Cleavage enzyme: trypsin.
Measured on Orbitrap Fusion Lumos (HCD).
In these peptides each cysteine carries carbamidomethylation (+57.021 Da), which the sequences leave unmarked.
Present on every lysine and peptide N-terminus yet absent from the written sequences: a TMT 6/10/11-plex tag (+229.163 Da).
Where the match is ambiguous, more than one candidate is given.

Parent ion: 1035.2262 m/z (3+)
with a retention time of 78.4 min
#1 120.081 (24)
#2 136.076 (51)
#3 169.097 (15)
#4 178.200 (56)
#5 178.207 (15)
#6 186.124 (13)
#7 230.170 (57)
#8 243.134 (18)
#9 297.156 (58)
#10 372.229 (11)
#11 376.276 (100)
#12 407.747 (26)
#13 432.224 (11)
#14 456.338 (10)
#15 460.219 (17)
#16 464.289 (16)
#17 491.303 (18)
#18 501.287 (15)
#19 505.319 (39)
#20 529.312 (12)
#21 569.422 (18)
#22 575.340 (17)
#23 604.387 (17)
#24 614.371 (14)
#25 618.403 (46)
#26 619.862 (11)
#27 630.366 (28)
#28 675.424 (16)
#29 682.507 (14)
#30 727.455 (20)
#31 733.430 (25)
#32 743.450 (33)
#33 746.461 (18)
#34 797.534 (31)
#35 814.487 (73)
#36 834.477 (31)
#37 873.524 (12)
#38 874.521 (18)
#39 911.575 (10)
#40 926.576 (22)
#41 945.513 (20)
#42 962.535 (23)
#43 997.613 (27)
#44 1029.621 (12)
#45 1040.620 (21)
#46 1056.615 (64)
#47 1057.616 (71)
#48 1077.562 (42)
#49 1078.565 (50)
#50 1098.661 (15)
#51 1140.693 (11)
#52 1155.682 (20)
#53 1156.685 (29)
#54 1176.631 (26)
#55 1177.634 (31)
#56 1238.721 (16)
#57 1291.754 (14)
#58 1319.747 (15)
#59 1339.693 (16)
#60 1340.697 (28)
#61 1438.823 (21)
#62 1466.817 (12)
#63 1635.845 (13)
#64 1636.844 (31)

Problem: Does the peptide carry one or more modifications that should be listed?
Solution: No.

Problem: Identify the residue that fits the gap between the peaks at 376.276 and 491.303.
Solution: A residue mass of 115.027, that of aspartate (D), matches the observed gap of 115.027.

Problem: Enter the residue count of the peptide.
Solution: It contains 25 residues.

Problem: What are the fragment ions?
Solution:
230.170  whole tag
376.276  y1+
456.338  b2+
491.303  y2+
569.422  b3+
604.387  y3+
675.424  y4+
682.507  b4+
746.461  y5+
797.534  b5+
874.521  y6+
926.576  b6+
997.613  b7+
1098.661  b8+
1238.721  b10-H2O+

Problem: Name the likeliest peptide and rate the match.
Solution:
#1 ILLLDEATSALDTESEAEVQAALDK (prob. 99%)

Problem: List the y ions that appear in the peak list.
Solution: y1, y2, y3, y4, y5 and y6.

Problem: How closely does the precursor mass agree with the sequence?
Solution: The deviation from the calculated m/z of 1035.2269 is -0.7 ppm.

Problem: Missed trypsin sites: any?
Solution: No site was missed.